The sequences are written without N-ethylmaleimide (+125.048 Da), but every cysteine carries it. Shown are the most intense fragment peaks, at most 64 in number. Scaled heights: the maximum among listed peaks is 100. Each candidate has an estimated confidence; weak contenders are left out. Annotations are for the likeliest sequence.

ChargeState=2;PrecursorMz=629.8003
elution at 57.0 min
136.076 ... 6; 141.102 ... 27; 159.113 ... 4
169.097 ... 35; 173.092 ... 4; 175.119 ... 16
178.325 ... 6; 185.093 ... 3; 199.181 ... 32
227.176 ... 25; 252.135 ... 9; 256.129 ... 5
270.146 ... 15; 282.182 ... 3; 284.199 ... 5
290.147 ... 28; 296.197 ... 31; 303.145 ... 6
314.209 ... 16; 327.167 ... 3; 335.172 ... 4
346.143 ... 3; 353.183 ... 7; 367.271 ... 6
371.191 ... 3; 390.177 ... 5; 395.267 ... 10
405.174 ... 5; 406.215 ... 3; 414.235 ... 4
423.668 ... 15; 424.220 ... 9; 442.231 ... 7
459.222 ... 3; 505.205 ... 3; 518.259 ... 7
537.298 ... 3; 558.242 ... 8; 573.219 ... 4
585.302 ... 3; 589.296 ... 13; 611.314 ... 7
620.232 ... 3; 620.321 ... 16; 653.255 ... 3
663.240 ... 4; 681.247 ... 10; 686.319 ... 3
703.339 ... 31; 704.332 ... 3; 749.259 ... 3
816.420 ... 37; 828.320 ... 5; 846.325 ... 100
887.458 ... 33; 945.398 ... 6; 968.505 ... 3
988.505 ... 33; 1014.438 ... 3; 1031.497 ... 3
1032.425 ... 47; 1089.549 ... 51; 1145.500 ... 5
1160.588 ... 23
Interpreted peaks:
- y2 +HF, 303.145
- y3 +S, 390.177
- y4 +D, 505.205
- y5 +D, 620.232
- y7 +PE, 846.325
- y7^2, 423.668
- y8 +V, 945.398
- y9 +S, 1032.425
- y10 +L, 1145.500
- b2 +IL, 227.176
- b3 +S, 314.209
- y7-H2O, 828.320
- b3-H2O, 296.197
- b4-H2O, 395.267
- a2, 199.181
- internal-PEDDSH, 681.247
Candidate: ILSVPEDDSHF - 99%
PTMs: none; Elemental formula: C56H83N13O20; Calculated mass: 1257.5877 Da; Precursor mass error: -1.3 ppm; Intensity explained: 38%; Bond coverage: 8 of 10; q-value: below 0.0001; Residues whose order the peaks leave open: P5-E6, H10-F11

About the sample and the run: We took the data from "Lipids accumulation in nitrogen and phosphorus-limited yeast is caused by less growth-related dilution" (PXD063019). Species in the dataset: Yarrowia lipolytica and Rhodotorula toruloides. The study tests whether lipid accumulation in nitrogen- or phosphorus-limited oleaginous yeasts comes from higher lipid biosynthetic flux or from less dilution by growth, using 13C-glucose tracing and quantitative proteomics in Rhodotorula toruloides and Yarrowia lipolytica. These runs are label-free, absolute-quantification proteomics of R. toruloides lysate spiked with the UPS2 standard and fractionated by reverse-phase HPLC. Recorded for this sample: strain: IFO0880; material: cells; method: label-free data-dependent acquisition, Orbitrap Fusion Lumos. Protease for the digest: trypsin. Spectra were acquired by HCD fragmentation.